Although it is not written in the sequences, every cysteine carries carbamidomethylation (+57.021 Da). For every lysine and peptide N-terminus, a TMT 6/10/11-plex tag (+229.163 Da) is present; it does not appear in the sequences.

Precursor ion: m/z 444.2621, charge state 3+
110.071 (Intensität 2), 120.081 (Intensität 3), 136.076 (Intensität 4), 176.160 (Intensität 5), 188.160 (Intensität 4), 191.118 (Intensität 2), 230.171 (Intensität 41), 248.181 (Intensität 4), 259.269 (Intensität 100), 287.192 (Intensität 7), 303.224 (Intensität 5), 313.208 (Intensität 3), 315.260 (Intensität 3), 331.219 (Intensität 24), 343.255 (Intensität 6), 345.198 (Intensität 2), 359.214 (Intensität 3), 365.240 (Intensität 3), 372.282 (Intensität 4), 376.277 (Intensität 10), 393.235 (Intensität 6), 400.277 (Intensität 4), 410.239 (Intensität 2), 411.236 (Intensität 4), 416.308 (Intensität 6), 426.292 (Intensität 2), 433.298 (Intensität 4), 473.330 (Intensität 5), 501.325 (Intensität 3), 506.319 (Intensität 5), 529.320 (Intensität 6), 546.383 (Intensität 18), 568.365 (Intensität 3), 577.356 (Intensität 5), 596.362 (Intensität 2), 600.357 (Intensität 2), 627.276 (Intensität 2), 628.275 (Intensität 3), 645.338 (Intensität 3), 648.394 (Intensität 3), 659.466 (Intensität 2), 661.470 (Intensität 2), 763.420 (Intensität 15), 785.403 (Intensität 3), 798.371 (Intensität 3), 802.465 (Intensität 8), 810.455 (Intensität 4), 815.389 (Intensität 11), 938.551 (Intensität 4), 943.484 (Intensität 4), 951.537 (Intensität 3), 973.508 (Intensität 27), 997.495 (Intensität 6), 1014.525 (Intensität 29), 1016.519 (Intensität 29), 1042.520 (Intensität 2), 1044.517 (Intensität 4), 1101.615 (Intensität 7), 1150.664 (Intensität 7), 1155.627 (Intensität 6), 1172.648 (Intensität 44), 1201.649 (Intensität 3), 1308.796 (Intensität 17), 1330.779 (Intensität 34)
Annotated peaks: imm. Y = 136.076; cleaved tag = 230.171; a(1) = 365.240; y(1) = 376.277; b(1) = 393.235; y(2) = 433.298; b(2) = 506.319; y(3) = 546.383; b(3) = 577.356; b(4) = 648.394; b(5) = 785.403; y(7) = 938.551; precursor = 1330.779
Putative peptide: YLAADLGK plus a sodium ion in place of a proton (+21.982 Da), site not determined (40%)
Precursor neutral mass: 1329.764 Da

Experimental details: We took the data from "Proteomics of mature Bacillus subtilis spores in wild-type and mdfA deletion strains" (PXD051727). The sample was sourced from Bacillus subtilis PY79. Proteins were proteolysed with trypsin. The spectra were recorded on Orbitrap Fusion.